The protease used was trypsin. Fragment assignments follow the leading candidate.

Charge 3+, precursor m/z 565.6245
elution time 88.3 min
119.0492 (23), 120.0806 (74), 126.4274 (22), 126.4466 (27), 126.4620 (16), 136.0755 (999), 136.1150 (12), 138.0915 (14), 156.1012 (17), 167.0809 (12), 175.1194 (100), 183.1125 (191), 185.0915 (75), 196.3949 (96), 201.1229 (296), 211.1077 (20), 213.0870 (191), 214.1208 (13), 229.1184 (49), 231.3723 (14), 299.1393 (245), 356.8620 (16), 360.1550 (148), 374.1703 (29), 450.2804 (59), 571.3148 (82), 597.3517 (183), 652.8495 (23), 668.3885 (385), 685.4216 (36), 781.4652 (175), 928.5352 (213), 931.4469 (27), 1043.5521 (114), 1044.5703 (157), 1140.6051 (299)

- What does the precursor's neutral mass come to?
  (m/z − 1.00728) × 3 = 1693.852 Da.

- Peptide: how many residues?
  It has 13 residues.

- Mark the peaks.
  {"175.1194": "y1", "450.2804": "y3", "597.3517": "y4", "668.3885": "y5", "781.4652": "y6", "928.5352": "y7", "1043.5521": "y8", "1140.6051": "y9", "229.1184": "b2", "211.1077": "b2-H2O", "374.1703": "b3-H2O", "201.1229": "a2", "185.0915": "internal-PD-CO", "213.0870": "internal-PD", "360.1550": "internal-PDF", "120.0806": "immonium F", "136.0755": "immonium Y"}

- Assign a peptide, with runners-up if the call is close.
  EVYYPDFLAFFKR (confidence 0.99)